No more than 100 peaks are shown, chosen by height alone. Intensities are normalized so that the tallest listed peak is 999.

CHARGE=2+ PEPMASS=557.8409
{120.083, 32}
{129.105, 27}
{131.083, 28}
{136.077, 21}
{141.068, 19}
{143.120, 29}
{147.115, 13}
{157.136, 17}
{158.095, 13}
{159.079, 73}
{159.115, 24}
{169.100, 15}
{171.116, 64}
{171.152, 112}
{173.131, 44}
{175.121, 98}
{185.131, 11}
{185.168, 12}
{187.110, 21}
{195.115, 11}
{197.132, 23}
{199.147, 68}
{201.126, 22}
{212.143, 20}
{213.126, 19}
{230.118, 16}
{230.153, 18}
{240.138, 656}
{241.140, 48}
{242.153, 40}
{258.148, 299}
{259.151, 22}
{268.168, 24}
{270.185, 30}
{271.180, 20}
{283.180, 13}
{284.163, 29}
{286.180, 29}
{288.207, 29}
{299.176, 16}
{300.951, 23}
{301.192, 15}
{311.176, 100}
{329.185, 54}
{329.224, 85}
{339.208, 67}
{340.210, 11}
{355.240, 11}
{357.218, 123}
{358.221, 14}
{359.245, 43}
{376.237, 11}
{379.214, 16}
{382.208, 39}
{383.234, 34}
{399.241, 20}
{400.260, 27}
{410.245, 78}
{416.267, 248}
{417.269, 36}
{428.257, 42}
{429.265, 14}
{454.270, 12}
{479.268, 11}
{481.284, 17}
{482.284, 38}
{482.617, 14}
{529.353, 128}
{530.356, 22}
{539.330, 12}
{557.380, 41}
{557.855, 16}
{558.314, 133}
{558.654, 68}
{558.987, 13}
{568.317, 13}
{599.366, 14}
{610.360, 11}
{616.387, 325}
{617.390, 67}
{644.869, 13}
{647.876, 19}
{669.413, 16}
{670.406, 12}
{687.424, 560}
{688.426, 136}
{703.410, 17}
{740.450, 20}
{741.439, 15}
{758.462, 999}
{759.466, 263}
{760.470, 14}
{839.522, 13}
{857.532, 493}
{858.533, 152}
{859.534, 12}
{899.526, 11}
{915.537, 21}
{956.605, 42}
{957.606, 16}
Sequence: ASVVAASLGALR (0.99)
Mods: none | Formula: C48H87N15O15 | Theoretical neutral mass: 1113.6506 Da | Precursor mass error: +14.9 ppm | Bonds covered: 10 of 11 | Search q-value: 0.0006 | Protein match: Aspartate--tRNA ligase (aspS, A0A1D2K775) | Location: 400-411 | Order taken from the database: A1-S2
Explained peaks:
y1 175.121
y2 288.207
y3 359.245
y4 416.267
y5 529.353
y6 616.387
y7 687.424
y8 758.462
y9 857.532
y10 956.605
b2 159.079
b3 258.148
b4 357.218
b5 428.257
y1-NH3 158.095
y2-NH3 271.180
y4-NH3 399.241
y7-H2O 669.413
y8-H2O 740.450
y8-NH3 741.439
y9-H2O 839.522
b2-H2O 141.068
b3-H2O 240.138
b4-H2O 339.208
b5-H2O 410.245
b6-H2O 481.284
b7-H2O 568.317
a2 131.083
a3 230.153
a4 329.224
a5 400.260
int VA-CO 143.120
int AL-CO 157.136
int SV-CO 159.115
int SV-H2O 169.100
int VA 171.116
int VV-CO 171.152
int SL-CO 173.131
int AL 185.131
int SV 187.110
int VV 199.147
int SL 201.126
int AAS 230.118
int VAA 242.153
int SVV-H2O 268.168
int VVA 270.185
int SVV 286.180
int VAAS 329.185
int LGAL 355.240
b3-H2O isotope 241.140
b3 isotope 259.151
b4-H2O isotope 340.210
b4 isotope 358.221
y4 isotope 417.269
b5 isotope 429.265
y5 isotope 530.356
y6 isotope 617.390
y7 isotope 688.426
y8 isotope 759.466
y8 2nd isotope 760.470
y9 isotope 858.533
y9 2nd isotope 859.534
y10 isotope 957.606

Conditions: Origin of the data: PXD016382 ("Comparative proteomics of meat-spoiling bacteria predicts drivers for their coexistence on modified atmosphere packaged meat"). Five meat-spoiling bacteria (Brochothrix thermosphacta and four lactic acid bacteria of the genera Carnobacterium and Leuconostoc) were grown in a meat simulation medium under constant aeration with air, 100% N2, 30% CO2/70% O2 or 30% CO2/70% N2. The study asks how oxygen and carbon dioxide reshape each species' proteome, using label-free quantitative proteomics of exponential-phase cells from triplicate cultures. Sample details: material: bacterial cells; medium: meat simulation medium; time: exponential growth phase. Digestion of the proteins employed trypsin. Precursors were fragmented using HCD; instrument: Q Exactive HF-X.